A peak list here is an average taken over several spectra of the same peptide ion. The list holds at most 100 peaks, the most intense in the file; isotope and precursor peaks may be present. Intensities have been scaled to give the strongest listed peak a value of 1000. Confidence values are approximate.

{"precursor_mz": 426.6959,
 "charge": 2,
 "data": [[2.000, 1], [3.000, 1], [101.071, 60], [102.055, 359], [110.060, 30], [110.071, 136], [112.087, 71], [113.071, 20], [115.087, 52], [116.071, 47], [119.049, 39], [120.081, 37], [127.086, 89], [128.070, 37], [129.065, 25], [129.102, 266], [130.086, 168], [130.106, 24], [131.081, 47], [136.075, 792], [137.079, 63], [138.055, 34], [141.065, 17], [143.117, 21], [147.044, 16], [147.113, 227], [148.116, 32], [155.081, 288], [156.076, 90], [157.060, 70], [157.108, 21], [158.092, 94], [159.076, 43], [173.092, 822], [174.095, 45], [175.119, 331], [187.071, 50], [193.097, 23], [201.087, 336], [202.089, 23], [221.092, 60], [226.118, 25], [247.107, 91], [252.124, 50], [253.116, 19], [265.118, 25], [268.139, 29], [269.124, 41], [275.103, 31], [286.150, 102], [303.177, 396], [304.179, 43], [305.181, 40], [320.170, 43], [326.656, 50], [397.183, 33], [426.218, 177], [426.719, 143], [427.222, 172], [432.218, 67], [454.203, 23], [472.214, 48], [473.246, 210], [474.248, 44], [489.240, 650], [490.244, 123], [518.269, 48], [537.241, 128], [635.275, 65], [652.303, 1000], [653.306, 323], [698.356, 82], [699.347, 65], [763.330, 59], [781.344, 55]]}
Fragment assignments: 175.119 y1; 303.177 y2; 432.218 y3; 489.240 y4; 652.303 y5; 326.656 y5^2; 781.344 y6; 201.087 b2; 157.108 y1-H2O; 158.092 y1-NH3; 286.150 y2-NH3; 472.214 y4-NH3; 635.275 y5-NH3; 763.330 y6-H2O; 173.092 a2; 159.076 int. GE-CO; 187.071 int. GE; 193.097 int. YG-CO; 221.092 int. YG; 101.071 immonium Q; 102.055 immonium E; 112.087 immonium R-NH3; 136.075 immonium Y; 137.079 immonium Y 13C; 174.095 a2 13C; 202.089 b2 13C; 304.179 y2 13C; 490.244 y4 13C; 653.306 y5 13C
Proposed peptide: AEYGEQR [0.99]
Theoretical neutral mass: 851.3773 Da; Bond coverage: 6 of 6; Source protein: Protein FdhE (fdhE, P13024); Position in protein: 181-187; Stretches of unproven order: none

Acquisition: In terms of species, the sample is from Escherichia coli. Acquired with HCD fragmentation.